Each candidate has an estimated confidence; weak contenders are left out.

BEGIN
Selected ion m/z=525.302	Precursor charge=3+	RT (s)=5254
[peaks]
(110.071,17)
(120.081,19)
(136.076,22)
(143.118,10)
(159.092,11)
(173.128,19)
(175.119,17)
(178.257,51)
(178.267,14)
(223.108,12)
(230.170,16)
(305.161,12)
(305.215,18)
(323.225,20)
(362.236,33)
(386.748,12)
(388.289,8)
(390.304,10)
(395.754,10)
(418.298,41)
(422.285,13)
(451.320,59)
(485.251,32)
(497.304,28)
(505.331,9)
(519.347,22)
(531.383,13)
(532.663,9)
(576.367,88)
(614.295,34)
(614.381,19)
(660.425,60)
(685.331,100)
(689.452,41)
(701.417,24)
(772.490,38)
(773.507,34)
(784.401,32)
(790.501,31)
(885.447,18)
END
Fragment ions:
* 175.119 = y1 +R
* 485.251 = y3 +YF
* 614.295 = y4 +E
* 685.331 = y5 +A
* 784.401 = y6 +V
* 885.447 = y7 +T
* 418.298 = b1 +(+304.21)-L
* 519.347 = b2 +T
* 576.367 = b3 +G
* 689.452 = b4 +L
* 790.501 = b5 +T
* 305.161 = y2-NH3
* 772.490 = b5-H2O
* 390.304 = a1
* 120.081 = imm. F
* 136.076 = imm. Y
* 305.215 = whole tag
Proposed peptide: (+304.21)-LTGLTVAEYFR, probability 0.99
Monoisotopic mass: 1572.8836 Da | Cleavages seen: 9 of 10 | Protein: ATP synthase F(1) complex catalytic subunit beta, mitochondrial (Atp5f1b, P56480) | Position in protein: 284-294 | Species: Mus musculus | Peptide ends: one end was not made by the enzyme | Order taken from the database: Y9-F10

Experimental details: The origin of the sample is Mus musculus. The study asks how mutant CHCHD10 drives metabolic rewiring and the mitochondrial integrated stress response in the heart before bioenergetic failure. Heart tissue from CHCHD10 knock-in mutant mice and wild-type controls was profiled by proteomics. The protein sample was treated with trypsin for digestion. Instrument = Orbitrap Fusion Lumos; fragmentation = HCD.